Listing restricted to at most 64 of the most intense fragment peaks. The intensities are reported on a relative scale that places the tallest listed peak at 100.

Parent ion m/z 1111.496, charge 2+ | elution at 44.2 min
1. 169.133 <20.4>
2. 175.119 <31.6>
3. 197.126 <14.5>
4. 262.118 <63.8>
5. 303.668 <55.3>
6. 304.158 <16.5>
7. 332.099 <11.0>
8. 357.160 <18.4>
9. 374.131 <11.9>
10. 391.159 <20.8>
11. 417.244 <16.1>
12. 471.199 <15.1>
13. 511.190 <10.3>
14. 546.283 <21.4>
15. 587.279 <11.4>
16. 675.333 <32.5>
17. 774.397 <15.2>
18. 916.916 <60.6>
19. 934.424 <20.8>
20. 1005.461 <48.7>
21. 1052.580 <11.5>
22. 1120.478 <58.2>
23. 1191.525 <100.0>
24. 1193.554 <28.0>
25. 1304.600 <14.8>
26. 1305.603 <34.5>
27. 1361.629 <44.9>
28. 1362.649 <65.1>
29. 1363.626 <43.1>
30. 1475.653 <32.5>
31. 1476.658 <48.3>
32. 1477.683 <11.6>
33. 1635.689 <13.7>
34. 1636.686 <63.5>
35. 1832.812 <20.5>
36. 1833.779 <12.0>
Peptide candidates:
  FNEPVC[Carbamidomethyl]NGLADAC[Carbamidomethyl]VEELER (prob. 0.99)
Elemental formula: C92H144N26O34S2; Calculated monoisotopic mass: 2220.9780 Da; Explained intensity: 63%; Order not fixed by the main ion series: F1-N2, P4-V5
Peak annotations:
169.133 → int(PV-CO)
175.119 → y1
197.126 → int(PV)
262.118 → b2
304.158 → y2
332.099 → int(C[Carbamidomethyl]NG)
357.160 → int(PVC[Carbamidomethyl])
374.131 → b3-NH3
391.159 → b3
417.244 → y3
471.199 → int(PVC[Carbamidomethyl]N)
546.283 → y4
587.279 → b5
675.333 → y5
774.397 → y6
934.424 → y7
1005.461 → y8
1120.478 → y9
1191.525 → y10
1304.600 → y11
1361.629 → y12
1475.653 → y13
1476.658 → y13 isotope
1635.689 → y14

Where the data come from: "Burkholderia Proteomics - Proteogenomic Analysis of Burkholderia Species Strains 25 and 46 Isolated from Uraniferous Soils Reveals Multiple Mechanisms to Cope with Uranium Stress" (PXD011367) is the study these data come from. The sample was taken from Burkholderia sp. H5.7(2011). Experimental condition: strain: SRS-46; genome: SAMN08567954; material: cells; treatment: uranyl nitrate; dose: 1000 µM uranium; time: 1 day; medium: 4 M medium with 0.04% yeast extract. The protease here was trypsin. Spectrometer: Q Exactive.